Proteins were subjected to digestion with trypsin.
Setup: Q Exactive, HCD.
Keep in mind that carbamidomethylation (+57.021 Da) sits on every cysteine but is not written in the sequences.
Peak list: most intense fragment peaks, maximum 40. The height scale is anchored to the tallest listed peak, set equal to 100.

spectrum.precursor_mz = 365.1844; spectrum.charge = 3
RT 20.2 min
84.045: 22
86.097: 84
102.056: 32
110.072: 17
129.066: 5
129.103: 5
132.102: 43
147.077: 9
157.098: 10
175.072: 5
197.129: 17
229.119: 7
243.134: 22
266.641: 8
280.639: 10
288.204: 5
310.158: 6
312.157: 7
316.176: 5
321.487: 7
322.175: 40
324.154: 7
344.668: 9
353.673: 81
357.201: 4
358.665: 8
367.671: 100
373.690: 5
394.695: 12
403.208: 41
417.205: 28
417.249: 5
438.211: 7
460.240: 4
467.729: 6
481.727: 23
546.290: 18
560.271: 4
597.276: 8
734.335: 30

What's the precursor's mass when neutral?
Computed: 1092.531 Da. Method: (m/z − 1.00728) × 3.

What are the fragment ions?
132.102 [y1], 460.240 [y7++], 175.072 [b2], 597.276 [b5], 734.335 [b6], 367.671 [b6++], 417.205 [b7++], 481.727 [b8++], 243.134 [y2-H2O], 358.665 [b6-H2O++], 147.077 [a2], 229.119 [VE internal], 560.271 [HREH internal], 84.045 [Imm-E-H2O], 86.097 [Imm-L/I], 102.056 [Imm-E], 110.072 [Imm-H]

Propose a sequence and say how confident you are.
SSHREHVEL [high, 99%]

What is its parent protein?
Liver carboxylesterase 1 (Ces1, Q8VCC2), residues 557 to 565.

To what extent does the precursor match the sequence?
The calculated m/z is 365.1843, so the error is +0.1 ppm.

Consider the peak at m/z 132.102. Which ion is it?
The peak at m/z 132.102 is the ion y1, which here means the last residue (L), charge 1+.

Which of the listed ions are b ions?
b2, b5, b6, b7 and b8.